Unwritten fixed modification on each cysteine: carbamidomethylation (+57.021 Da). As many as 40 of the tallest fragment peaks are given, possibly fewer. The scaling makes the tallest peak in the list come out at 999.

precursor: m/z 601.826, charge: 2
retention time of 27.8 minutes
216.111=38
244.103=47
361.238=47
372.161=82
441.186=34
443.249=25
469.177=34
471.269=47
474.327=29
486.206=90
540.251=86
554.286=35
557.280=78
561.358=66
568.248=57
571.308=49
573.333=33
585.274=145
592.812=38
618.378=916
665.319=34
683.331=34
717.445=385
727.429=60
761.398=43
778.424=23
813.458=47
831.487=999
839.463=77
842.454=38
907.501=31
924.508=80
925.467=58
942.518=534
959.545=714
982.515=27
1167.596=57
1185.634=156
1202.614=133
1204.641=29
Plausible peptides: {"GWQNVGSLTIK": "very high, 99%"}
Modifications: none
Formula: C54H87N15O16
Calculated mass: 1201.6455 Da
Explained intensity: 78%
Bond coverage: 7 of 10
Protein match: Ribosomal protein (PDIGIT_LOCUS1163, A0A9W4U2S2)
Location: 197-207
Protein's organism: Periconia digitata
Measured neutral mass: 1201.637 Da
Peak identities:
- 361.24: y3
- 474.33: y4
- 561.36: y5
- 618.38: y6
- 717.45: y7
- 831.49: y8
- 959.55: y9
- 244.10: b2
- 372.16: b3
- 486.21: b4
- 585.27: b5
- 942.52: y9-17
- 471.27: y9-18^2
- 469.18: b4-17
- 568.25: b5-17
- 216.11: a2
- 557.28: a5

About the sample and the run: Source organism: Periconia digitata. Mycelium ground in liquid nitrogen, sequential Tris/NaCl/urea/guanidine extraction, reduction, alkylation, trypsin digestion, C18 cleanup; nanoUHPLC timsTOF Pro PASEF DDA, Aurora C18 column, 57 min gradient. Digested with trypsin. Mass spectrometer used: timsTOF Pro.